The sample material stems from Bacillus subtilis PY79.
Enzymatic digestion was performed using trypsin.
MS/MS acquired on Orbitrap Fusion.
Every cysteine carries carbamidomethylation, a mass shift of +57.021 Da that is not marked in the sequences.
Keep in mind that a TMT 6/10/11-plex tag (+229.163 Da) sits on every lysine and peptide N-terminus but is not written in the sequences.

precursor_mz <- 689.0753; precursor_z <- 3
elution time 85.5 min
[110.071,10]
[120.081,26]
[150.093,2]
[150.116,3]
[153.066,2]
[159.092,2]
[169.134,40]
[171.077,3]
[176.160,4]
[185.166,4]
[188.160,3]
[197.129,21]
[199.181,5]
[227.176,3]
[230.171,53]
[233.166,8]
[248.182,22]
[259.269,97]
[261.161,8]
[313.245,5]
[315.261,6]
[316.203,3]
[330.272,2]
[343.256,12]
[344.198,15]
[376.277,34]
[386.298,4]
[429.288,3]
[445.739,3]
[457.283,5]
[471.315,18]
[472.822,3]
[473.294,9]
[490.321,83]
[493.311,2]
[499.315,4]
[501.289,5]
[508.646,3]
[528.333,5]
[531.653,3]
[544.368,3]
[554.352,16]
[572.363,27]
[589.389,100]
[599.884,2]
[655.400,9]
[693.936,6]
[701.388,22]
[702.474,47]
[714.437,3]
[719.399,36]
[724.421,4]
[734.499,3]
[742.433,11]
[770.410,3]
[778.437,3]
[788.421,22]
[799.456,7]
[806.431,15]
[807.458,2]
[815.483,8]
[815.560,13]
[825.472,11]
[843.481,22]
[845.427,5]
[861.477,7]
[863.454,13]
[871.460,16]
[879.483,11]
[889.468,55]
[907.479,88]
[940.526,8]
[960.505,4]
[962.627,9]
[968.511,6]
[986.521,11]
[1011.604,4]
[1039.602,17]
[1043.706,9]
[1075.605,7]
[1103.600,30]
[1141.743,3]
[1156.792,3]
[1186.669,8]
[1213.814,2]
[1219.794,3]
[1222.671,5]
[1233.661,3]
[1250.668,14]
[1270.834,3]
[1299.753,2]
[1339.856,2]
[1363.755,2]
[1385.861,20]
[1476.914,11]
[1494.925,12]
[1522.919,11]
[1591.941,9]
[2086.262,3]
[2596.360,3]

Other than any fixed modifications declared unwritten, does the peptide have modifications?
Yes - oxidation on M4.

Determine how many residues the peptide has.
Its length is 14 residues.

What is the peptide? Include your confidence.
LQTM[Oxidation]STPVFLIVNK, very strong

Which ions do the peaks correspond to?
120.081	imm. F
169.134	int(PV-CO)
197.129	int(PV)
199.181	int(LI-CO)
227.176	int(LI)
230.171	whole tag
233.166	int(FL-CO)
261.161	int(FL)
315.261	a1
343.256	b1
344.198	int(PVF)
376.277	y1
457.283	int(PVFL)
471.315	b2
473.294	y2-NH3
490.321	y2
544.368	a3
554.352	b3-H2O
572.363	b3
589.389	y3
655.400	b4-CH4SO
701.388	b4-H2O
702.474	y4
719.399	b4
742.433	b5-CH4SO
778.437	a5
788.421	b5-H2O
806.431	b5
815.560	y5
843.481	b6-CH4SO
879.483	a6
889.468	b6-H2O
907.479	b6
962.627	y6
986.521	b7-H2O
1039.602	b8-CH4SO
1075.605	a8
1103.600	b8
1186.669	b9-CH4SO
1222.671	a9
1250.668	b9
1299.753	b10-CH4SO
1363.755	b10

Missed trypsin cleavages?
There are none.

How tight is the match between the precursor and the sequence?
The error is -0.9 ppm relative to the theoretical m/z of 689.0759.

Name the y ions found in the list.
y1, y2, y3, y4, y5 and y6.